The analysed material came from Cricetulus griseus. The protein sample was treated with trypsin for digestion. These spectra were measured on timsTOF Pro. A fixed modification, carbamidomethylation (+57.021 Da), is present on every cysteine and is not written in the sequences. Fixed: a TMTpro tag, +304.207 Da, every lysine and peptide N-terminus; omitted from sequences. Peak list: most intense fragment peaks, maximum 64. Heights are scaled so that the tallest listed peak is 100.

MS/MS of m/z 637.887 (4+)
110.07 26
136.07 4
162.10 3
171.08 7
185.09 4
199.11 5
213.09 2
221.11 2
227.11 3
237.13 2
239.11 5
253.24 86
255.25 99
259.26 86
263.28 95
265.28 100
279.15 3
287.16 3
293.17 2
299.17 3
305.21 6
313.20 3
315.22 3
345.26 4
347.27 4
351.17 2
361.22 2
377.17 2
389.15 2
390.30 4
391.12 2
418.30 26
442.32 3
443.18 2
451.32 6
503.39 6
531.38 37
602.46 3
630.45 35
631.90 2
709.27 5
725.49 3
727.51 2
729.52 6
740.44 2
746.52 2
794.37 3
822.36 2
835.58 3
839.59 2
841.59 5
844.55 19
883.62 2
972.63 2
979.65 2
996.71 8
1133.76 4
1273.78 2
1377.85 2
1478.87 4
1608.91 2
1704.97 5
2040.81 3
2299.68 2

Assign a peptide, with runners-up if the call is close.
LLVVDPETDEHLKK
Reliability: 99%

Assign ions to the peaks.
110.07: immonium H, 305.21: intact tag, 390.30: a1, 418.30: b1, 442.32: y2(2+), 443.18: internal-DPET, 451.32: y1, 503.39: a2, 531.38: b2, 602.46: a3, 630.45: b3, 631.90: y5(2+), 729.52: b4, 844.55: b5, 883.62: y2, 996.71: y3, 1133.76: y4, 1377.85: y6, 1478.87: y7, 1704.97: y9